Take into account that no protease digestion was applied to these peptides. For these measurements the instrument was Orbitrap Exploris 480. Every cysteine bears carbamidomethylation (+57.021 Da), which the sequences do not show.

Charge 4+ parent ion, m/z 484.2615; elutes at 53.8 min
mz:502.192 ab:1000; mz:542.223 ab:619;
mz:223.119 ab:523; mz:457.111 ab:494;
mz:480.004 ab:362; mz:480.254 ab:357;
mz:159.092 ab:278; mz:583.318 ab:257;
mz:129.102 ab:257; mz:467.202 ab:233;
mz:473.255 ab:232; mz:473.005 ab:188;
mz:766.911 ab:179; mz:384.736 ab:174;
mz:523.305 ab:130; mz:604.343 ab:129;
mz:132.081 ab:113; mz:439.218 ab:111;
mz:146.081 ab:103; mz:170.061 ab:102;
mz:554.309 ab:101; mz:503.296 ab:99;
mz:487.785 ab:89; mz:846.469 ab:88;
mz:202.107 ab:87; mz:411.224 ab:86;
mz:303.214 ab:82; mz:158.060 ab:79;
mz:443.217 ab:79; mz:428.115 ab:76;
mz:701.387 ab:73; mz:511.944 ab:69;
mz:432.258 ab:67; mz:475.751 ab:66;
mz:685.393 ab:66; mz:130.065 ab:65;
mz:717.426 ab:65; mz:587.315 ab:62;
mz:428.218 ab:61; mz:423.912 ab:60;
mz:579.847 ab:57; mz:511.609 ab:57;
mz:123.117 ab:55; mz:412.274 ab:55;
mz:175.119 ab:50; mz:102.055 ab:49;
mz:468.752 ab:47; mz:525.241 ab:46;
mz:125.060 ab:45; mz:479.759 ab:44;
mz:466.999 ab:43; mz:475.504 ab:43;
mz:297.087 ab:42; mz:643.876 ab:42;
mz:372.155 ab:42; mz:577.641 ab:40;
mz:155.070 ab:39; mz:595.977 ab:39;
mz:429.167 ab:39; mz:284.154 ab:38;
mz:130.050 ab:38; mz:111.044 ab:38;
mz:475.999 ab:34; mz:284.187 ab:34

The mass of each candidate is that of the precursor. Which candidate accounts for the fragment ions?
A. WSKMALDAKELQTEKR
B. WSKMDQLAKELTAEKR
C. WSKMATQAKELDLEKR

B (WSKMDQLAKELTAEKR).

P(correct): 99%
Identified fragments:
m/z 175.119: y1 +R
m/z 303.214: y2 +K
m/z 432.258: y3 +E
m/z 503.296: y4 +A
m/z 604.343: y5 +T
m/z 717.426: y6 +L
m/z 846.469: y7 +E
m/z 487.785: y8(2+) +K
m/z 523.305: y9(2+) +A
m/z 579.847: y10(2+) +L
m/z 643.876: y11(2+) +Q
m/z 701.387: y12(2+) +D
m/z 766.911: y13(2+) +M
m/z 511.609: y13(3+)
m/z 554.309: y14(3+) +K
m/z 583.318: y15(3+) +S
m/z 479.759: precursor-H2O(4+)
m/z 480.004: precursor-NH3(4+)
m/z 428.218: internal-DQLA
m/z 102.055: immonium E
m/z 159.092: immonium W
m/z 480.254: precursor-NH3(4+) 13C
m/z 511.944: y13(3+) 13C